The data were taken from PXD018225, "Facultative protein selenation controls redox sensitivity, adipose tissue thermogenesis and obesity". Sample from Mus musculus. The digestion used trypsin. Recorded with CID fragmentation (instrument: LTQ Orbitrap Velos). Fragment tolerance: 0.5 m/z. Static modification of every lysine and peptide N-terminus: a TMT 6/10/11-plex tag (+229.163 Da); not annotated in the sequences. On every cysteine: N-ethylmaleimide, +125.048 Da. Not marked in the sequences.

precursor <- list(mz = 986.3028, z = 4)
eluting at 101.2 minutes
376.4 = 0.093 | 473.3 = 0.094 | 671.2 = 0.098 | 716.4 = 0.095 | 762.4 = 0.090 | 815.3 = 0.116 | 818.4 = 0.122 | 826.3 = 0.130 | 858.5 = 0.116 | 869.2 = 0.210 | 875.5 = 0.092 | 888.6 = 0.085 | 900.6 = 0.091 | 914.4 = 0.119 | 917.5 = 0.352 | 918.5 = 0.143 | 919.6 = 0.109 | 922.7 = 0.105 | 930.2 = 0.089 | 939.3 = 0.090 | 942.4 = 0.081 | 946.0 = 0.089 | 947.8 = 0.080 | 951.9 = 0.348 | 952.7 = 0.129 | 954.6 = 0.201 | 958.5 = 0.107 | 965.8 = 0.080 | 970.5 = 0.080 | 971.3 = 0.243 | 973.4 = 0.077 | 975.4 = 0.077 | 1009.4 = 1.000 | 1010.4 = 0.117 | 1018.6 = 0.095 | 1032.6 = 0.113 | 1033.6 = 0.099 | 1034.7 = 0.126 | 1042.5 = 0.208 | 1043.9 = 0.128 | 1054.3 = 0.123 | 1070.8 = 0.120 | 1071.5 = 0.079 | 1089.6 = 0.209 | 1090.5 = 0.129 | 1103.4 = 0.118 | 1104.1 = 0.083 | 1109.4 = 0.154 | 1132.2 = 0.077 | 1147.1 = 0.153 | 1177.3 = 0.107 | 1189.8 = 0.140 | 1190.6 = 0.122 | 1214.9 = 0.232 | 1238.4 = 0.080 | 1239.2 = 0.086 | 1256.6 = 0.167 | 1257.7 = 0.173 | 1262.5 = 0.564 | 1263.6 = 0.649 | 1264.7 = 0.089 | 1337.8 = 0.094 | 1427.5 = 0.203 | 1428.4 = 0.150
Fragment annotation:
376.4: y1
815.3: y15(3+)
818.4: b5
826.3: b16(3+)
917.5: y6
918.5: y6 M+1
951.9: y19(3+)
975.4: y20(3+)
1009.4: b21(3+)
1018.6: b7
1032.6: y7
1042.5: y22(3+)
1043.9: y14(2+)
1071.5: b8-18
1089.6: b8
1090.5: b8 M+1
1177.3: y25(3+)
1189.8: b26(3+)
1214.9: y26(3+)
1239.2: b16(2+)
1257.7: b10
1263.6: y9-17
1264.7: y9-17 M+1
1337.8: y10
1427.5: y19(2+)
Suggested sequence: ALFQETVAPAIEKDFKEGTFDANNLEK
Match probability: 0.99
Mods: only the fixed ones
Chemical formula: C168[13C]16H289N37[15N]4O53
Calculated monoisotopic mass: 3941.1598 Da
Error: +5.7 ppm
Explained intensity: 51%
Backbone bonds with an ion: 13 of 26
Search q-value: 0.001
From protein: Large ribosomal subunit protein mL41 (Mrpl41, Q9CQN7)
Protein positions: 88-114
Taxon: Mus musculus
Measured neutral mass: 3941.182 Da